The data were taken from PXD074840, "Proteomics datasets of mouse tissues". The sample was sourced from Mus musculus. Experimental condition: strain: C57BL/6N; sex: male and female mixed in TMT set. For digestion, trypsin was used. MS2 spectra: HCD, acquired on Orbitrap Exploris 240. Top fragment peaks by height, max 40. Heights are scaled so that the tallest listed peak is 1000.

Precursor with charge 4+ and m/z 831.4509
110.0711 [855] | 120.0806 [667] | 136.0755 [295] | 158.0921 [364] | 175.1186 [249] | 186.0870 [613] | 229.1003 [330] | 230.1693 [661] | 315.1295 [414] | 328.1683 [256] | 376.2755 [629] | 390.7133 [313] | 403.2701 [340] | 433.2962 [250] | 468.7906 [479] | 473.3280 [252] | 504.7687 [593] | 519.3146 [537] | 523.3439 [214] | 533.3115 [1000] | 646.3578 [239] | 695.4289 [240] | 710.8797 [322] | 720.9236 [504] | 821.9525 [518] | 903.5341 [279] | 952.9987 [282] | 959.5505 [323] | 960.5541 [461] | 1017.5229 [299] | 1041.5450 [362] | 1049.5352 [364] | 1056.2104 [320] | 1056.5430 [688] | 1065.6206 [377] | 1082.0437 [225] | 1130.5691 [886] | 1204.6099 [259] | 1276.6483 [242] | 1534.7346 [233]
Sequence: [+229.1629]-VADALAN[+0.9840]AAGHLDDLPGALSALSDLHAHK[+229.1629]
Assignment confidence: 35%
Other candidates: [+229.1629]-WIHNGTVSEVNSSHLVIVSATVQDSGK[+229.1629], 10%
The evidence is split between these peptides.
Interpreted peaks for the leading candidate:
110.0711 Imm-H
230.1693 intact tag
376.2755 y1+
1204.6099 b11-NH3+